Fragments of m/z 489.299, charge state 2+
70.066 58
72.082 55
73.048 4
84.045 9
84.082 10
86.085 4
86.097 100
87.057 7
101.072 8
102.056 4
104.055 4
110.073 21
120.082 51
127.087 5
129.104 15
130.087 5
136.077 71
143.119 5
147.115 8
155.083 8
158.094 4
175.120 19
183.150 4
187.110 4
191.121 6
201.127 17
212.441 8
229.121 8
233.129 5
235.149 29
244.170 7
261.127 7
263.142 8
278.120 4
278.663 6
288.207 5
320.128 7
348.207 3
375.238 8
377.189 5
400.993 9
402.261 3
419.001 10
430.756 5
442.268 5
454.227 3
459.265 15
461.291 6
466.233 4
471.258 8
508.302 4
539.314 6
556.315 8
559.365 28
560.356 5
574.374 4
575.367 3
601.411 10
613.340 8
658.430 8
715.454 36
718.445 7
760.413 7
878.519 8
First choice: VYNLLSLR, 98%
Chemical formula: C45H76N12O12
Matched intensity: 47%
Bonds covered: 6 of 7
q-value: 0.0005
Protein: NADH dehydrogenase [ubiquinone] iron-sulfur protein 3, mitochondrial (NDUFS3, O75489)
Location: 129-136
Observed mass: 976.583 Da
Termini: one end was not made by the enzyme
Order not fixed by the main ion series: none
Fragment annotation: {"86.097": "imm(L/I)", "136.077": "imm(Y)", "72.082": "imm(V)", "715.454": "y6", "235.149": "a2", "175.120": "y1", "201.127": "LS internal", "601.411": "y5", "263.142": "b2", "375.238": "y3", "878.519": "y7", "87.057": "imm(N)", "430.756": "y7-H2O^2+", "377.189": "b3", "288.207": "y2", "158.094": "y1-NH3"}

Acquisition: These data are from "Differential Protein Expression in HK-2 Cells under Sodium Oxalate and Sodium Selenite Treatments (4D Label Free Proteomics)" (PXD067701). The sample was sourced from Homo sapiens. Sample conditions: strain: HK-2; material: cells. Digestion was done with trypsin. MS2 spectra: HCD, acquired on Q Exactive.